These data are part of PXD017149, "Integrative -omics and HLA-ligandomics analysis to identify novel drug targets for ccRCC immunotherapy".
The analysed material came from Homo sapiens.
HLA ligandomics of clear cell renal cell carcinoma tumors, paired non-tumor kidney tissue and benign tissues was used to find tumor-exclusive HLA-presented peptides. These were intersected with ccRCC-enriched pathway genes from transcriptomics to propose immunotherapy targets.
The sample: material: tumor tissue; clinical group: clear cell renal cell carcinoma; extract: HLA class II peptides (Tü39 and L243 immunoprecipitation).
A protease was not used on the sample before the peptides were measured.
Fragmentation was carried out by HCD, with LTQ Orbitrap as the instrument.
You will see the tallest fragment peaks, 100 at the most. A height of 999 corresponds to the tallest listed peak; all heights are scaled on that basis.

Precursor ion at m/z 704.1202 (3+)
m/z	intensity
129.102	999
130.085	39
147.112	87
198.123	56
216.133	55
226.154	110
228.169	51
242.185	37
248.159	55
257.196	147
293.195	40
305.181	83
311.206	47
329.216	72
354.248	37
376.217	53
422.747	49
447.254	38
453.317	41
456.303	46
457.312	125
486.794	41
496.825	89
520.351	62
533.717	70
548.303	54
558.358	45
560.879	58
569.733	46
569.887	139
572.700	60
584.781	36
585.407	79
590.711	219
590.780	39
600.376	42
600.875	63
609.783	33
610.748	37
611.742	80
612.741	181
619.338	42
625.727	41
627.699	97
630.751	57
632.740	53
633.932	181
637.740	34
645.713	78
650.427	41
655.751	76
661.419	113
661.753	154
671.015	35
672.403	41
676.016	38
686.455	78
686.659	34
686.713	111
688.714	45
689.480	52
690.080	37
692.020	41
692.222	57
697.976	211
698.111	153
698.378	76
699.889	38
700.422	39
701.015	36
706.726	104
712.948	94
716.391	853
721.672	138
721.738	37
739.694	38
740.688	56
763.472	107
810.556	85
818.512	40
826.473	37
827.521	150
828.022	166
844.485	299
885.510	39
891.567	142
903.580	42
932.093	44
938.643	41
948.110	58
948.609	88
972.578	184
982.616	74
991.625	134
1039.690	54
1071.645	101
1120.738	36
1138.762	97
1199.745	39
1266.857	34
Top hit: KSIKKTPKKVKKPATAAGTK
Est. probability: 0.99
PTMs: none | Calculated monoisotopic mass: 2109.3361 Da | Error: +1.2 ppm | Bond coverage: 18 of 19 | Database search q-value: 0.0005 | Protein: Histone H1.3 (H1-3, P16402) | Residues: 150-169 | Stretches of unproven order: P7-K8
What each peak is:
129.10: y1-18
130.09: y1-17
147.11: y1
198.12: b2-18
216.13: b2
226.15: internal PK
228.17: internal KV
242.19: internal IK
248.16: y2
257.20: internal KK
305.18: y3
311.21: b3-18
329.22: b3
354.25: internal PKK
376.22: y4
422.75: y9^2
447.25: y5
453.32: internal PKKV
456.30: b8^2
457.31: b4
486.79: y10^2
520.35: b9^2
548.30: y6
560.88: b10-18^2
569.89: b10^2
585.41: b5
600.38: y12^2
619.34: y7
633.93: b11^2
661.42: y19^3
661.75: y19^3 M+1
686.46: b6
697.98: b12^2
698.11: precursor-18^3
698.38: y8-18
712.95: y14^2
716.39: y8
763.47: y15^2
818.51: y16-18^2
826.47: y9-18
827.52: y16^2
828.02: y16^2 M+1
844.49: y9
891.57: y17^2
903.58: b17^2
932.09: b18^2
948.11: y18^2
948.61: y18^2 M+1
972.58: y10
982.62: b19^2
991.63: y19^2
1039.69: b9
1071.65: y11
1138.76: b10
1199.75: y12
1266.86: b11